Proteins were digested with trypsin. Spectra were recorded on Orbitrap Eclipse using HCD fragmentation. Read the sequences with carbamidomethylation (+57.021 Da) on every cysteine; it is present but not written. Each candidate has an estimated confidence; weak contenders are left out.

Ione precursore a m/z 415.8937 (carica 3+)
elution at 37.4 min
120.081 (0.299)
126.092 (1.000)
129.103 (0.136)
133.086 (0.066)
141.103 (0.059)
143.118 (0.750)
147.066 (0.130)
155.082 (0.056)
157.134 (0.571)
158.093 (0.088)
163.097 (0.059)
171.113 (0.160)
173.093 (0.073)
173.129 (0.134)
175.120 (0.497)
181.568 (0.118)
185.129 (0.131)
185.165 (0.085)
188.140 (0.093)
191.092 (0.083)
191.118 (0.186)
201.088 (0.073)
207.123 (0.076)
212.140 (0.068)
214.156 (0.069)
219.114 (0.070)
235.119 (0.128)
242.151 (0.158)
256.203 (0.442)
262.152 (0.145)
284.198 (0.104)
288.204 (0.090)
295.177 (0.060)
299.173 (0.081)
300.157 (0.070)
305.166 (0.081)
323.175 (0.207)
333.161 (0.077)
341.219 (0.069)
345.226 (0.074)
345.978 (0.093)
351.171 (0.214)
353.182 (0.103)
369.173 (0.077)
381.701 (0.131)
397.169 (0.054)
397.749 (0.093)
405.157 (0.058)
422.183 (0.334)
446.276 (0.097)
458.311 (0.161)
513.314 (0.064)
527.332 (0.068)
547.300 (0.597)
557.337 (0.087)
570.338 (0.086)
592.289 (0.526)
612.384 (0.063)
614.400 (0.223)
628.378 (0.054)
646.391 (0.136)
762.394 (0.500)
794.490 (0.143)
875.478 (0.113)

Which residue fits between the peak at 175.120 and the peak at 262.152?
A difference of 87.032 is observed; it matches serine (S), residue mass 87.032.

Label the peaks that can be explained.
175.120,y1 +R
262.152,y2 +S
422.183,y3 +C
592.289,y4 +K[Acetyl]
762.394,y5 +K[Acetyl]
381.701,y5++
875.478,y6 +I
171.113,b2 +GL
300.157,b3 +E
158.093,y1-NH3
405.157,y3-NH3
353.182,b4-H2O
143.118,a2
126.092,imm. K(ac)-NH3

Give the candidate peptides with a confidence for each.
GLEAIK[Acetyl]K[Acetyl]CSR
Match probability: 90%

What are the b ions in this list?
b2 and b3.

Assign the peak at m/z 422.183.
The peak at m/z 422.183 belongs to y3, i.e. the last 3 residues (CSR), charge 1+.

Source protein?
Diphthine methyl ester synthase (DPH5, P32469), residues 19 to 28.

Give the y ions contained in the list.
y1, y2, y3, y4, y5 and y6.